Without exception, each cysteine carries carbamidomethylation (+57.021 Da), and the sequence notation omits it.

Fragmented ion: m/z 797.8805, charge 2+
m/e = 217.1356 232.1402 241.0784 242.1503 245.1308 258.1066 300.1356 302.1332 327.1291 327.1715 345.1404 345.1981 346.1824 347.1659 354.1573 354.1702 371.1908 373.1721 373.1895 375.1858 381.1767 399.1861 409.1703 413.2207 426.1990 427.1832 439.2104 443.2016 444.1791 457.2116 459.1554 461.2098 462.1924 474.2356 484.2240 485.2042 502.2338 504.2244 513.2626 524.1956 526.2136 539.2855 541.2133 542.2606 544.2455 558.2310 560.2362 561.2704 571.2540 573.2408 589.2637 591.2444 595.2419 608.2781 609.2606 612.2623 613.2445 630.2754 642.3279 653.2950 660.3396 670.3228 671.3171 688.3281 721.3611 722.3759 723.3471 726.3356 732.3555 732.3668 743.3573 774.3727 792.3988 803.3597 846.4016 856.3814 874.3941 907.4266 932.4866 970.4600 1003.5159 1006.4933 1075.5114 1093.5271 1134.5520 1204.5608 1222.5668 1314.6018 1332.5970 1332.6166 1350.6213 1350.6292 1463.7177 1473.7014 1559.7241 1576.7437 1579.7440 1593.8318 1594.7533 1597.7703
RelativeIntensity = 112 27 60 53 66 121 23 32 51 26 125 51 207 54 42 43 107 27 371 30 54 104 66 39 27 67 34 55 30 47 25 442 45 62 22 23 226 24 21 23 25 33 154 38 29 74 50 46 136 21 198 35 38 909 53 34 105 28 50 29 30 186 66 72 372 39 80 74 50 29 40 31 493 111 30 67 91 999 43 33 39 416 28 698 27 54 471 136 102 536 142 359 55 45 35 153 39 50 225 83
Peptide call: MLQESVDALFDNGR (prob. 99%)
Elemental formula: C67H107N19O24S | Theoretical neutral mass: 1593.7457 Da | Share of listed intensity explained: 76% | Bonds covered: 12 of 13 | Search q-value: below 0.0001 | From protein: DNA-directed RNA polymerase subunit beta' (rpoC, Q9AAU1) | Species: Caulobacter vibrioides | Measured neutral mass: 1593.746 Da | Residues the ladder does not order: G13-R14
Assignments:
- 217.1356: a2
- 232.1402: y2
- 242.1503: int(LQ)
- 245.1308: b2
- 258.1066: int(QE)
- 302.1332: int(SVD)
- 327.1291: int(QES-H2O)
- 345.1404: int(QES)
- 345.1981: a3
- 346.1824: y3
- 371.1908: int(LQE)
- 373.1895: b3
- 443.2016: y4-H2O
- 444.1791: y4-NH3
- 461.2098: y4
- 474.2356: a4
- 484.2240: b4-H2O
- 485.2042: b4-NH3
- 502.2338: b4
- 561.2704: a5
- 571.2540: b5-H2O
- 589.2637: b5
- 608.2781: y5
- 660.3396: a6
- 670.3228: b6-H2O
- 688.3281: b6
- 721.3611: y6
- 723.3471: y13-H2O++
- 732.3555: y13++
- 792.3988: y7
- 803.3597: b7
- 846.4016: a8
- 856.3814: b8-H2O
- 874.3941: b8
- 907.4266: y8
- 970.4600: b9-NH3
- 1006.4933: y9
- 1075.5114: y10-H2O
- 1093.5271: y10
- 1134.5520: b10
- 1204.5608: y11-H2O
- 1222.5668: y11
- 1332.6166: y12-H2O
- 1350.6292: y12
- 1463.7177: y13
- 1594.7533: precursor
Further peaks fit a co-eluting peptide: TDGVSMAPEAIFEAR/2 at m/z 797.38, with b4 373.1721, b6 591.2444, y8 932.4866, y9 1003.5159

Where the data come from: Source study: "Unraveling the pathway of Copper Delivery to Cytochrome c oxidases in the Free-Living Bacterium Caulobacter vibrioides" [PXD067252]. The biological material was derived from Caulobacter vibrioides NA1000. The sample: strain: NA1000; material: whole cells. Digestion of the proteins employed trypsin. What were the spectra measured on? timsTOF Pro.